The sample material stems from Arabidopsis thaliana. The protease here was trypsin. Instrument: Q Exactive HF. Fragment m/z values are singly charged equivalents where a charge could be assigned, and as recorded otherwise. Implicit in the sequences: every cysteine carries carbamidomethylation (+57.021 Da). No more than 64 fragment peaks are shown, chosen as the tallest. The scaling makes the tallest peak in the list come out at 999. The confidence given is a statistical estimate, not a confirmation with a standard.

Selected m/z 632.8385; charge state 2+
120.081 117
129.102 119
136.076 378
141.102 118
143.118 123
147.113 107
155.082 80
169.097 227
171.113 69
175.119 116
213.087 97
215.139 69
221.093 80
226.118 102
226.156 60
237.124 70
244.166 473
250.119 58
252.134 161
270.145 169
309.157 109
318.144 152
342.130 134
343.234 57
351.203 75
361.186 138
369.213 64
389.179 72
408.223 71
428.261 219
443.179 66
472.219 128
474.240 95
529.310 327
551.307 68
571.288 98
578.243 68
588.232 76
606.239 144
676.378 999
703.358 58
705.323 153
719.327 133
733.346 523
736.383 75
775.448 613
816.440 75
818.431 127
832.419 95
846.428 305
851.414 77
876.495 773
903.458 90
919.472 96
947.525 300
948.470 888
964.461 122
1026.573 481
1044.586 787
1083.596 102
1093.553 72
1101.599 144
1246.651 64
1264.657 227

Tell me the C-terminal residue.
That is arginine (R).

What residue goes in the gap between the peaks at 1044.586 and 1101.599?
It works out to 57.013, which fits glycine (G) (residue mass 57.021).

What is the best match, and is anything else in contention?
YGPATVFTGPVR - almost certain

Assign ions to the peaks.
676.378 (y6), 1044.586 (y10), 876.495 (y8), 775.448 (y7), 1026.573 (y10-H2O), 136.076 (imm. Y), 529.310 (y5), 947.525 (y9), 169.097 (int PA), 428.261 (y4), 270.145 (int PAT), 252.134 (int PAT-H2O), 318.144 (b3), 1101.599 (y11), 361.186 (a4), 472.219 (b5-H2O), 141.102 (int PA-CO), 120.081 (imm. F), 175.119 (y1), 226.118 (int GPA), 1083.596 (y11-H2O), 571.288 (b6-H2O), 221.093 (b2), 155.082 (int GP), 389.179 (b4), 551.307 (y11++), 369.213 (int PATV)